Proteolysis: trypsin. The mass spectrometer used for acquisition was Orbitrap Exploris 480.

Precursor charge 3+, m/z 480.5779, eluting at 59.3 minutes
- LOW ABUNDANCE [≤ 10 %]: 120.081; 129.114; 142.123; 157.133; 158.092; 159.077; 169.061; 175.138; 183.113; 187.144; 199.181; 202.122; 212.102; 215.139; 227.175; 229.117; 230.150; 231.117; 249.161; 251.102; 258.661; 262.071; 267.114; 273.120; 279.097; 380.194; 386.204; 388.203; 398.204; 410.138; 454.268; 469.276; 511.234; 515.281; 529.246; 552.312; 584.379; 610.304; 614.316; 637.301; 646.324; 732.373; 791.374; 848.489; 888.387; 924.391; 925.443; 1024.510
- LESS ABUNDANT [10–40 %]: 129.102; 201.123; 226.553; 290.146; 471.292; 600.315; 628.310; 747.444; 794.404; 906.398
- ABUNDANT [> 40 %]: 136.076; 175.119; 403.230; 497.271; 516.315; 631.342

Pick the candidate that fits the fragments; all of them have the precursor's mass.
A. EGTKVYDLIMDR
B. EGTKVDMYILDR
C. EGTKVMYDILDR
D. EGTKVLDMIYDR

Answer: C
Number of matched b and y ions: 5 for A, 9 for B, 11 for C and 5 for D.

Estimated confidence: 0.99
Peak labels: 129.114 -> imm(R); 136.076 -> imm(Y); 158.092 -> y1-NH3; 159.077 -> a2; 169.061 -> b2-H2O; 175.119 -> y1; 199.181 -> internal IL-CO; 201.123 -> internal DI-CO; 227.175 -> internal IL; 229.117 -> internal DI; 230.150 -> internal TK; 231.117 -> internal VM; 251.102 -> internal YD-CO; 258.661 -> y4++; 273.120 -> y2-NH3; 279.097 -> internal YD; 290.146 -> y2; 386.204 -> y3-NH3; 398.204 -> b4-H2O; 403.230 -> y3; 410.138 -> internal MYD; 497.271 -> b5-H2O; 515.281 -> b5; 516.315 -> y4; 614.316 -> y5-NH3; 628.310 -> b6-H2O; 631.342 -> y5; 646.324 -> b6; 791.374 -> b7-H2O; 794.404 -> y6; 906.398 -> b8-H2O; 925.443 -> y7; 1024.510 -> y8
Looks chimeric with: LTYLPNLK (2+), giving 215.139 -> b2; 471.292 -> y4; 584.379 -> y5; 747.444 -> y6; 848.489 -> y7